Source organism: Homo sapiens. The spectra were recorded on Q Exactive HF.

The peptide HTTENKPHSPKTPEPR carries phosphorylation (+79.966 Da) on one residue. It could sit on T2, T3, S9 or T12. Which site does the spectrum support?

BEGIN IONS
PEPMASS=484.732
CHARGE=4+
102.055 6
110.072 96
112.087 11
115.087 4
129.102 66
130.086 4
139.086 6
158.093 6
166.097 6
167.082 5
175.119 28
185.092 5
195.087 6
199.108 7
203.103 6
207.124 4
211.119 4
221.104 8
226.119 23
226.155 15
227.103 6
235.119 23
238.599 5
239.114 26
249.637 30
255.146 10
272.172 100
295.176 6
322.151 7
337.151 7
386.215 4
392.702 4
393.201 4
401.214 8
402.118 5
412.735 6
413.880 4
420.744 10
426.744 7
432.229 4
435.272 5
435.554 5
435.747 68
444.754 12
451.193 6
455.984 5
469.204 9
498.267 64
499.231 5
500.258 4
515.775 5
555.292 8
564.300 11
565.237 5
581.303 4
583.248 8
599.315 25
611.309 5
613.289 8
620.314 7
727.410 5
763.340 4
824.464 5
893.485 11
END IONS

Modification site S9, peptide HTTENKPHS[+79.9663]PKTPEPR. Placement on S9 fits y7²⁺ at 412.735, y5 at 599.315 and y6 at 727.410; placement on T12 does not. b4 at 469.204, b5 at 583.248 and y10²⁺ at 613.289 can be matched with the modification on S9, but not with it on T3. A fit to b2 at 239.114, b4 at 469.204 and y10²⁺ at 613.289 is obtained with S9 and not with T2.

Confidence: confident
Peak identities: y2 272.172; Imm-H 110.072; y4 498.267; y4²⁺ 249.637; y1 175.119; b2 239.114; y5 599.315; PH internal 235.119; KP internal 226.155; Imm-R-NH3 112.087; y8-H3PO4 893.485; y10-H3PO4²⁺ 564.300; y2-NH3 255.146; b4 469.204; b2-H2O 221.104; y3 401.214; y10²⁺ 613.289; b5 583.248; TP internal 199.108; b11-H3PO4²⁺ 620.314; b3-H2O 322.151; b4-H2O 451.193; TT internal 203.103; Imm-E 102.055; y1-NH3 158.093; PE internal 227.103; y7²⁺ 412.735; b5-H2O 565.237; TT-H2O internal 185.092; y6 727.410; PHS[+79.9663] internal 402.118; y9-H3PO4²⁺ 515.775; y7 824.464; a2 211.119; PH-CO internal 207.124; y5-H2O 581.303